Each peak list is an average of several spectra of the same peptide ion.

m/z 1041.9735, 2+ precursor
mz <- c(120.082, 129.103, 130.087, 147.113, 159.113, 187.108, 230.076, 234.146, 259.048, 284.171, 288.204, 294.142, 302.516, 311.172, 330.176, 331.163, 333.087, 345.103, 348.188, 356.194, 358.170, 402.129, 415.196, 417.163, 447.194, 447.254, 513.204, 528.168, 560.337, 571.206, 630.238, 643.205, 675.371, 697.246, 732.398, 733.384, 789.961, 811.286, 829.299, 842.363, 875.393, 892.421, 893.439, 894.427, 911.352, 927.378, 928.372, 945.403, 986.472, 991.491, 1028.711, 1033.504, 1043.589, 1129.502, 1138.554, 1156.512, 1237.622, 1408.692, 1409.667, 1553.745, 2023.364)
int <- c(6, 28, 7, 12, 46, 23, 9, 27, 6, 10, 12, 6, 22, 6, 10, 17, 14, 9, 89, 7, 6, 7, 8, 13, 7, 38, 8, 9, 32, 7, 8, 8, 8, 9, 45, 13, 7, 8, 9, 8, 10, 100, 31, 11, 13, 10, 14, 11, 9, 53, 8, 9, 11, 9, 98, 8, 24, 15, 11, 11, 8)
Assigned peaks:
147.11	y1
234.15	y2
348.19	y3
447.25	y4
560.34	y5
675.37	y6
732.40	y7
892.42	y8
991.49	y9
1138.55	y10
1237.62	y11
1408.69	y13
187.11	b2
417.16	b4
945.40	b10
129.10	y1-H2O
130.09	y1-NH3
330.18	y3-H2O
331.16	y3-NH3
875.39	y8-NH3
571.21	b6-NH3
829.30	b9-NH3
927.38	b10-H2O
928.37	b10-NH3
159.11	a2
230.08	DN internal
333.09	C[+57.0215]GD internal
345.10	DDN internal
358.17	SGNV internal
402.13	DDNG internal
120.08	imm(F)
893.44	y8 isotope
Top candidate: SVDDNGSGNVFVC[+57.0215]GDLVNSK 99%
PTMs: carbamidomethylation on C13
Theoretical neutral mass: 2081.9324 Da
Share of listed intensity explained: 75%
Order not fixed by the main ion series: S1-V2, N5-S7, G8-N9

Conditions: Sample origin: Escherichia coli. Ions fragmented via HCD.